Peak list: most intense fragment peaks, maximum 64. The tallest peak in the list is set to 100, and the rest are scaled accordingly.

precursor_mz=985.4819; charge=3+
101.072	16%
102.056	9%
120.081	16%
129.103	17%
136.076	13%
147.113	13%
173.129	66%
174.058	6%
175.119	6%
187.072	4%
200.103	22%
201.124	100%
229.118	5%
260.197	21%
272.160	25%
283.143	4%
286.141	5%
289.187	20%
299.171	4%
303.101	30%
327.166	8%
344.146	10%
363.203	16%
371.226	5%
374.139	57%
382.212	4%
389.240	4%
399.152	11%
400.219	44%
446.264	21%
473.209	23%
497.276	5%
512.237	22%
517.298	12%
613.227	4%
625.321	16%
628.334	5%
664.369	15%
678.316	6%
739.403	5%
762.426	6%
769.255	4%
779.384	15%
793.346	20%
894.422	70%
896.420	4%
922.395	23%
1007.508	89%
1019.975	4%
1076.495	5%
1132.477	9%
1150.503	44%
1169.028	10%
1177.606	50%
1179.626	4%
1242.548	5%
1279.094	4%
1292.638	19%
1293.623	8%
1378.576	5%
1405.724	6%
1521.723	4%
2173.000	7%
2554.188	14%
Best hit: TVAQPPPASNNDELDLDGLIDDFAGELK (confidence 0.99)
Modifications: none | Formula: C128H200N32O48 | Precursor mass error: +1.6 ppm | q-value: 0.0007 | From protein: Protein kinase, putative (Tb03.27F10.890, Q57WV2) | Residues: 432-459 | Taxon: Trypanosoma brucei | Residues whose order the peaks leave open: T1-V2, P6-D15, G18-L19
Annotated peaks:
mz,ion
101.072,imm. Q
102.056,imm. E
120.081,imm. F
129.103,y1-H2O+
147.113,y1+
173.129,a2+
187.072,internal GE
200.103,internal AQ
201.124,b2+
229.118,internal LD
260.197,y2+
272.160,b3+
286.141,internal LDG
299.171,internal VAQ
344.146,internal DLD
363.203,internal PPPA
371.226,y3-H2O+
382.212,b4-H2O+
389.240,y3+
400.219,b4+
446.264,y4+
497.276,b5+
517.298,y5+
664.369,y6+
779.384,y7+
894.422,y8+
1007.508,y9+
1177.606,y11+
1292.638,y12+
1405.724,y13+

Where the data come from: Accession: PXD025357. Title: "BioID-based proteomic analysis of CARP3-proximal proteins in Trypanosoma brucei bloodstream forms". Sample: Trypanosoma brucei. Experimental condition: material: cells; time: bloodstream form. Proteins were proteolysed with trypsin. MS instrument: Q Exactive. Fragment peaks have been charge-reduced to 1+ wherever their charge could be determined.